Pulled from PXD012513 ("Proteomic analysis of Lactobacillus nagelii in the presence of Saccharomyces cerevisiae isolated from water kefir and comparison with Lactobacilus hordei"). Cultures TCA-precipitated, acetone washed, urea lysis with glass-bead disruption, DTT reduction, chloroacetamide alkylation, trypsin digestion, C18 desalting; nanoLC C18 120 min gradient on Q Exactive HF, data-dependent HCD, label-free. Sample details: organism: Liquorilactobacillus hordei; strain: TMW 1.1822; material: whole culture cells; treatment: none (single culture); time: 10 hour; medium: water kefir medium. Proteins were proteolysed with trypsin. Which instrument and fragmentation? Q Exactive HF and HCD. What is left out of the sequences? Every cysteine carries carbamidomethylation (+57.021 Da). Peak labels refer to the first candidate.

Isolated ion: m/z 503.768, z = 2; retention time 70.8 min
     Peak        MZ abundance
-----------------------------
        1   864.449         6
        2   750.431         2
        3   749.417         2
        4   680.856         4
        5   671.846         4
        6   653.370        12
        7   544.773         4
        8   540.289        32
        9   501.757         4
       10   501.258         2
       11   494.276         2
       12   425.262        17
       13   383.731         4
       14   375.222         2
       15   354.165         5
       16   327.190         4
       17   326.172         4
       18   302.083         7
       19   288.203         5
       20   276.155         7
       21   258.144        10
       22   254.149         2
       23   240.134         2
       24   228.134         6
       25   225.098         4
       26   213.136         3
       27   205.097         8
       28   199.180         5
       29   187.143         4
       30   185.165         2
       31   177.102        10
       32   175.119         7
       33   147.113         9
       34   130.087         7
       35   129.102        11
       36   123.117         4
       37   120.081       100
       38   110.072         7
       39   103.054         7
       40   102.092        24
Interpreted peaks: 175.119 y1 +R, 288.203 y2 +L, 425.262 y3 +H, 540.289 y4 +D, 653.370 y5 +I, 327.190 y5²⁺, 383.731 y6²⁺ +L, 354.165 b3 +[Gln->pyro-Glu]-QEL, 375.222 y6-NH3²⁺, 326.172 a3, 110.072 imm(H)
Ranked matches: {"[Gln->pyro-Glu]-QELIDHLR": 0.99}
Modified residues: cyclisation to pyroglutamate on the N-terminus; Molecular formula: C44H71N13O14; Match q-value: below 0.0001; Protein's organism: Liquorilactobacillus hordei; Residues the ladder does not order: Q1-E2